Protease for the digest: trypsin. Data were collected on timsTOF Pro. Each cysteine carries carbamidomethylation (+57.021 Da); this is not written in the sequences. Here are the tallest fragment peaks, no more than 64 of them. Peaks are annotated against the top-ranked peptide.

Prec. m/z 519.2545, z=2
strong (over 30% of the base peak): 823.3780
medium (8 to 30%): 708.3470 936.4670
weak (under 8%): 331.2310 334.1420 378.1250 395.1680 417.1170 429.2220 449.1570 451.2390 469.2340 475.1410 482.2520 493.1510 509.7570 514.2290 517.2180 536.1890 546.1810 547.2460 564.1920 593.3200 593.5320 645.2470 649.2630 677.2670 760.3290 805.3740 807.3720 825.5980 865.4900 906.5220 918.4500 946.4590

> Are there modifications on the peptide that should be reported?
Nope.

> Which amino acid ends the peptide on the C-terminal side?
The residue is lysine (K).

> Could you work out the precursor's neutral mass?
Neutral mass = 2 × (m/z − 1.00728) = 1036.494 Da.

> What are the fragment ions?
y3 331.2310; DDF internal 378.1250; y4-NH3 429.2220; DDFD internal 493.1510; y5 593.3200; y6 708.3470; y7-H2O 805.3740; y7 823.3780; y8-H2O 918.4500; y8 936.4670

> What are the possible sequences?
TLDDFDALK
Confidence in the match: 99%